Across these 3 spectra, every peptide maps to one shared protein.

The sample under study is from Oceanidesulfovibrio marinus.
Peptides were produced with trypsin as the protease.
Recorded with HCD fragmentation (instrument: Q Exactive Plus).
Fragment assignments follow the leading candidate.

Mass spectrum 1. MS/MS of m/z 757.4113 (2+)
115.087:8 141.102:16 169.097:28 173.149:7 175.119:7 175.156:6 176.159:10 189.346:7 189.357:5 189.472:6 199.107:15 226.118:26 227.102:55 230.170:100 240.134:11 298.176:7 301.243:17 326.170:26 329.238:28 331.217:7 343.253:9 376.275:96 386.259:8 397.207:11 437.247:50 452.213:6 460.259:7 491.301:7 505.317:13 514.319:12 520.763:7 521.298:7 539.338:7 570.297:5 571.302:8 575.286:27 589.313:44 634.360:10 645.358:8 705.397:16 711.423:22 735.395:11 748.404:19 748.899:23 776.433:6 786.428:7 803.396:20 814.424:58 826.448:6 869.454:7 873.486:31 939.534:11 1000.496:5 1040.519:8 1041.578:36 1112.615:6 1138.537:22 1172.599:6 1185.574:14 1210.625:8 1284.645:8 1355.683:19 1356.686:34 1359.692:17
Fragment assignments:
230.170 intact tag
301.243 a1+
329.238 b1+
376.275 y1+
386.259 b2+
491.301 y2+
514.319 b3+
645.358 b4+
748.404 precursor-H2O++
748.899 precursor-NH3++
869.454 y5+
1000.496 y6+
1138.537 b8+
1185.574 y8+
Peptide: (+229.16)-VGQMTNYDK(+229.16), 99%

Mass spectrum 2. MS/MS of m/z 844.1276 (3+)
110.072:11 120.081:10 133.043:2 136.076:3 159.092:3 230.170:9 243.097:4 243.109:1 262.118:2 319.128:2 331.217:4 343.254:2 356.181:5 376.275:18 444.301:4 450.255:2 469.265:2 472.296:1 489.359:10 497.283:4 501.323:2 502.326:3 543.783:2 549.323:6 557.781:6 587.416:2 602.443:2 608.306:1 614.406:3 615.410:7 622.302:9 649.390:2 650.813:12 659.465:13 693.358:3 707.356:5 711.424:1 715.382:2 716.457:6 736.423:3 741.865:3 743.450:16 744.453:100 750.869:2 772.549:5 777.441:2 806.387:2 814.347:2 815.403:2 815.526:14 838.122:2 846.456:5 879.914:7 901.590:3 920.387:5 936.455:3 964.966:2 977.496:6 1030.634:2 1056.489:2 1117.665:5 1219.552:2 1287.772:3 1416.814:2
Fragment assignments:
110.072 imm(H)
136.076 imm(Y)
230.170 intact tag
376.275 y1+
450.255 b2+
489.359 y2+
549.323 b3+
557.781 b8++
602.443 y3+
622.302 b9++
650.813 b10++
659.465 y4+
707.356 b11++
741.865 b12-H2O++
750.869 b12++
772.549 y5+
777.441 y12++
806.387 b13-H2O++
838.122 precursor-H2O+++
846.456 b6+
879.914 b14++
901.590 y6+
936.455 b15++
964.966 b16++
977.496 b7+
1030.634 y7+
1117.665 y8+
1287.772 y10+
1416.814 y11+
Peptide: (+229.16)-GYVPAEMHEGLSEEIGLIK(+229.16), 99%

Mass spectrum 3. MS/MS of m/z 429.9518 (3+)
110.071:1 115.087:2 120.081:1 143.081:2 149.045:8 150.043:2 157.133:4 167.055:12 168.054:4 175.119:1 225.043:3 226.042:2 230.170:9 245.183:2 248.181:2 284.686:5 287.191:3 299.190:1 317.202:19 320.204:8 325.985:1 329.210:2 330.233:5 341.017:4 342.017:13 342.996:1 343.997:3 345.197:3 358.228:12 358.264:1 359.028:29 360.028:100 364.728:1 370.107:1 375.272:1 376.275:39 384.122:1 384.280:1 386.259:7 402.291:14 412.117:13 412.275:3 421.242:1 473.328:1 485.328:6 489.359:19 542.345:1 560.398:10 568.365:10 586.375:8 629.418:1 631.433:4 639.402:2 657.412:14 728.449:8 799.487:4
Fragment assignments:
230.170 intact tag
245.183 y2++
287.191 b1+
358.264 a2+
376.275 y1+
386.259 b2+
485.328 b3+
489.359 y2+
560.398 y3+
568.365 b4-H2O+
586.375 b4+
629.418 a5+
631.433 y4+
639.402 b5-H2O+
657.412 b5+
728.449 b6+
799.487 b7+
Peptide: (+229.16)-GVVTAAAIK(+229.16), 99%

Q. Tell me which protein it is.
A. DNA-directed RNA polymerase subunit alpha (rpoA, A0A6P1ZEJ3).

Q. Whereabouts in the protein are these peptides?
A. GVVTAAAIK (119-127), GYVPAEMHEGLSEEIGLIK (161-179), VGQMTNYDK (199-207).

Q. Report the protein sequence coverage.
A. covered=37; length=347 residues; coverage=11%